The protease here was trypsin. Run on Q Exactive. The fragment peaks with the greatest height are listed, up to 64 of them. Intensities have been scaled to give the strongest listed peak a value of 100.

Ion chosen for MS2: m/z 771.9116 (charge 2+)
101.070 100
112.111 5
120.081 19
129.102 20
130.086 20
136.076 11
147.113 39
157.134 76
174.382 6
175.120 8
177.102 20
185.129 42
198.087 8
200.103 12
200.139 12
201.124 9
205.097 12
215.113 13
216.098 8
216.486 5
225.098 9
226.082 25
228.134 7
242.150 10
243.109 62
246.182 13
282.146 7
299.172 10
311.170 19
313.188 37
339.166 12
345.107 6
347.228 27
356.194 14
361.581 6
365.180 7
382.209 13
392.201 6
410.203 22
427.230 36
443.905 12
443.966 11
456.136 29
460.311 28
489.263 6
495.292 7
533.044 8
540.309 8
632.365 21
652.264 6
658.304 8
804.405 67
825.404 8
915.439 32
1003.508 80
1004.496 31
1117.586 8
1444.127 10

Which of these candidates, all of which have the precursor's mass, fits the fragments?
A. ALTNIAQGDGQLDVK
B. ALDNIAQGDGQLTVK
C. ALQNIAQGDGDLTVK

C
Matching the b and y ions to the spectrum gives 3 for A, 5 for B and 11 for C.

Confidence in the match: near certain, 99%
Peak identities: imm. Q at 101.070 | y1-H2O at 129.102 | y1-NH3 at 130.086 | y1 at 147.113 | a2 at 157.134 | b2 at 185.129 | internal AQ at 200.103 | internal NI-CO at 200.139 | internal TV at 201.124 | internal QN-CO at 215.113 | internal NI at 228.134 | internal LQ at 242.150 | internal QN at 243.109 | y2 at 246.182 | internal NIA at 299.172 | b3 at 313.188 | internal GDGD at 345.107 | y3 at 347.228 | internal LQN at 356.194 | b4-NH3 at 410.203 | b4 at 427.230 | y4 at 460.311 | b5 at 540.309 | y6 at 632.365 | y8 at 804.405 | y9-NH3 at 915.439 | y10 at 1003.508